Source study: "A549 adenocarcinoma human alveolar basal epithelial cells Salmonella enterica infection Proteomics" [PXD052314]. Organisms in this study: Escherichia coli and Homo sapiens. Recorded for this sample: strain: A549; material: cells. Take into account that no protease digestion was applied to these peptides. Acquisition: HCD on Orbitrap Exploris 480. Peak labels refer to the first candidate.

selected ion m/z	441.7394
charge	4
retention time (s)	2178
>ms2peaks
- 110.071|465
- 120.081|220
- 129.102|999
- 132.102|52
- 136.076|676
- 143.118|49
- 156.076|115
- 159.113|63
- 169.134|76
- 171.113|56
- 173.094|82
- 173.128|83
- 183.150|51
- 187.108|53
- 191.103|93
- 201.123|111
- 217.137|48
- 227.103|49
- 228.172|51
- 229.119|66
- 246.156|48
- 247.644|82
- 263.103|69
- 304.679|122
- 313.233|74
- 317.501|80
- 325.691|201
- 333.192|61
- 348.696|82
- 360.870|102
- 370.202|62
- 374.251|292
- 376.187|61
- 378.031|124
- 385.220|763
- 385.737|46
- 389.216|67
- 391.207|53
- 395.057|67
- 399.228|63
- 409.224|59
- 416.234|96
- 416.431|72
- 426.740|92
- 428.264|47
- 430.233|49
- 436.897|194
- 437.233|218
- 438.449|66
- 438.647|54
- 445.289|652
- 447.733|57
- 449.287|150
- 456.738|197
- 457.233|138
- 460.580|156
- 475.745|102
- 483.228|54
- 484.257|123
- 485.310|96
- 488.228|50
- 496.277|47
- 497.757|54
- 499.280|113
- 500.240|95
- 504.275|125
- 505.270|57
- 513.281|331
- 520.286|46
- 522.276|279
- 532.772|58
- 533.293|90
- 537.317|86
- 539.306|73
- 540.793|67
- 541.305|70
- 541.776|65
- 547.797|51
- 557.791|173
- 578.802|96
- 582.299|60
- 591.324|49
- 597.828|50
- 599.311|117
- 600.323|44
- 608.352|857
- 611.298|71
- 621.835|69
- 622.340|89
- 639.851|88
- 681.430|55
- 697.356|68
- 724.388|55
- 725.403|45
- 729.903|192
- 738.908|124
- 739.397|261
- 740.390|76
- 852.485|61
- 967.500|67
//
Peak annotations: 110.071 imm(H), 120.081 imm(F), 136.076 imm(Y), 201.123 LD-CO internal, 229.119 LD internal, 246.156 y2, 263.103 FD internal, 304.679 y5^2, 325.691 b5^2, 370.202 y6^2, 374.251 y3, 376.187 FDL internal, 385.220 b3, 399.228 b6^2, 426.740 y7^2, 428.264 y4-NH3, 437.233 prec-H2O^4, 445.289 y4, 447.733 b7-H2O^2, 456.738 b7^2, 460.580 y11^3, 475.745 y8-NH3^2, 484.257 y8^2, 504.275 b4-H2O, 513.281 b8^2, 522.276 b4, 557.791 y9^2, 578.802 b9^2, 591.324 y5-NH3, 608.352 y5, 621.835 y10^2, 622.340 y10^2 13C, 739.397 y6, 852.485 y7, 967.500 y8
Peptide matches:
* RLDHKFDLMYAKRA (prob. 99%)
Elemental formula: C79H126N24O20S
Precursor mass error: -0.9 ppm
Explained intensity: 56%
Bond coverage: 10 of 13
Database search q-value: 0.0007
Precursor neutral mass: 1762.928 Da